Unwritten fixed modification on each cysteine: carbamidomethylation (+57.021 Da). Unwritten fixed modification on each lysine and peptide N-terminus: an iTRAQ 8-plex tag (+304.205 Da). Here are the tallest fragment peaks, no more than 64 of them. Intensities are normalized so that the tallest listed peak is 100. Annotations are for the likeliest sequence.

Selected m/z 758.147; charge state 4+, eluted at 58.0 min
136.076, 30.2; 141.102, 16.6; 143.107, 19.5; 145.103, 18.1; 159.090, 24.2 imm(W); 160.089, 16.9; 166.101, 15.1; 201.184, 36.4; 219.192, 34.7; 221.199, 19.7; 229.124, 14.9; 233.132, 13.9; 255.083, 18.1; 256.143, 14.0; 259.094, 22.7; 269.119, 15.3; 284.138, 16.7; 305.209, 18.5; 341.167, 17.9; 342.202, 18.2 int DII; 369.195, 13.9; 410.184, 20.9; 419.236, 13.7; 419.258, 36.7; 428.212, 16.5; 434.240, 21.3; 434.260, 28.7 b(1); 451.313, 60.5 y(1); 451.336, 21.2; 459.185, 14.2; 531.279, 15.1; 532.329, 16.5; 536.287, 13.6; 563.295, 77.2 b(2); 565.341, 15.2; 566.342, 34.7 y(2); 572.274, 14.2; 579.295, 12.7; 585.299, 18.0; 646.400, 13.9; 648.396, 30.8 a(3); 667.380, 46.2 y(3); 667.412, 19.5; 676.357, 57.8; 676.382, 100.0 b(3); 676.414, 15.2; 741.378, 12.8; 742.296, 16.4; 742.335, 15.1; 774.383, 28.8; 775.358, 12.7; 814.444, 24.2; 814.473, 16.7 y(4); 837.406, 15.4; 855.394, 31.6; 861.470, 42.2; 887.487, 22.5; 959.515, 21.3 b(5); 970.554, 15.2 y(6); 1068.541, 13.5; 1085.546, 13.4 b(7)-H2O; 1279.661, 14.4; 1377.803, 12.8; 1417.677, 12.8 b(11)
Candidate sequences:
- EEIPWGSAGADIIVESTGVFTDK: 90%
Modified residues: only the fixed ones
Chemical formula: C122[13C]14H213N31[15N]2O44
Share of listed intensity explained: 34%
Backbone bonds with an ion: 10 of 22
Neutral mass: 3028.559 Da
Peptide ends: one end was not made by the enzyme
Residues whose order the peaks leave open: P4-W5, G6-D11, I12-T17, G18-V19

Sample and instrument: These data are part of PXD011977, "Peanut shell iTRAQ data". The sample is from Arachis hypogaea. The sample: run type: fraction series; material: shell; extract: high-pH reversed-phase peptide fraction; itraq channels: mixed treatment conditions. The digest was prepared with trypsin. What were the spectra measured on? TripleTOF 5600.